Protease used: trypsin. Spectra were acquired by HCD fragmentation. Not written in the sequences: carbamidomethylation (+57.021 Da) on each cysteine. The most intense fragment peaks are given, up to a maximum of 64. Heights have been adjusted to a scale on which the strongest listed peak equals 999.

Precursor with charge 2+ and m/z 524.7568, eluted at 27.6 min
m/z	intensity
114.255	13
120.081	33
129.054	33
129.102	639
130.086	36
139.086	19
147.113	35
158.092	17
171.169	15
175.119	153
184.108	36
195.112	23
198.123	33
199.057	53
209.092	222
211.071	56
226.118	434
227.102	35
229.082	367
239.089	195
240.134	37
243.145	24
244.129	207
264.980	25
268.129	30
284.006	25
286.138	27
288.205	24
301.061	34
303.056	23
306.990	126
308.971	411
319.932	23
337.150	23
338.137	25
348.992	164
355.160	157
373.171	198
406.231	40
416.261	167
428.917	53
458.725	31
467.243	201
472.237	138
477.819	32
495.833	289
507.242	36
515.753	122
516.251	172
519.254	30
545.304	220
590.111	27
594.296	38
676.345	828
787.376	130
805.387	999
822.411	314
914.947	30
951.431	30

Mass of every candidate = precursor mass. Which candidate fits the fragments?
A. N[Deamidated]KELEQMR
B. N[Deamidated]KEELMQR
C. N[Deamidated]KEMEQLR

N[Deamidated]KEMEQLR, labeled C.

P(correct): 0.99
Assigned peaks:
y1: 175.119
y2: 288.205
y3: 416.261
y4: 545.304
y5: 676.345
y6: 805.387
y7++: 467.243
b2: 244.129
b3: 373.171
y1-NH3: 158.092
y6-H2O: 787.376
b2-H2O: 226.118
b2-NH3: 227.102
b3-H2O: 355.160
precursor-H2O++: 515.753